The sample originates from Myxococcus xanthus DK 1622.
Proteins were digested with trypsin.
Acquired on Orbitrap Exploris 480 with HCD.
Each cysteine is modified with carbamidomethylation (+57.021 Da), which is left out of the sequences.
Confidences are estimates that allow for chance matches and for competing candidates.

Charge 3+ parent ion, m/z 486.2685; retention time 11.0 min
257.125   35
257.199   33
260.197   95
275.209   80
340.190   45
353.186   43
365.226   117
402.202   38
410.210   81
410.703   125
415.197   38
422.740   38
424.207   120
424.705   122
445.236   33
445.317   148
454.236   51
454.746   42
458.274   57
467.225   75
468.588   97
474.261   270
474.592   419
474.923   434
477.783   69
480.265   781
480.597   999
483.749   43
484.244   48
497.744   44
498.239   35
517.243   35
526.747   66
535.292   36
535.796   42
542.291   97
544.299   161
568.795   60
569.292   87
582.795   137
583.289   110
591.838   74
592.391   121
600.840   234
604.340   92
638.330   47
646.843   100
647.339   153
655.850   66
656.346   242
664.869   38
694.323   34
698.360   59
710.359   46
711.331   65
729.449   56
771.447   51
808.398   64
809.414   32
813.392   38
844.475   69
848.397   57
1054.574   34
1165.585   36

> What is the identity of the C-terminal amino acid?
Lysine, K.

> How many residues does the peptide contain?
Length: 12 residues.

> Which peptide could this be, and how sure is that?
QQLDKDHFGIKK [almost certain, 99%]

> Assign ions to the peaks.
b2 (257.125), y2-H2O (257.199), y2 (275.209), b3-NH3 (353.186), y6++ (365.226), y7++ (422.740), b7-H2O++ (424.207), b7-NH3++ (424.705), y4 (445.317), b4-H2O (467.225), y8-H2O++ (477.783), p-H2O+++ (480.265), p-NH3+++ (480.597), b8-H2O++ (497.744), b8-NH3++ (498.239), b9-NH3++ (526.747), y9-H2O++ (535.292), y9-H2O++ iso1 (535.796), y9++ (544.299), b10-H2O++ (582.795), b10-NH3++ (583.289), y10-H2O++ (591.838), y5 (592.391), y10++ (600.840), b11-H2O++ (646.843), b11-NH3++ (647.339), b11++ (655.850), y11-NH3++ (656.346), y11++ (664.869), b6-H2O (710.359), b6-NH3 (711.331), y6 (729.449), y7 (844.475), b7-NH3 (848.397), b10-NH3 (1165.585)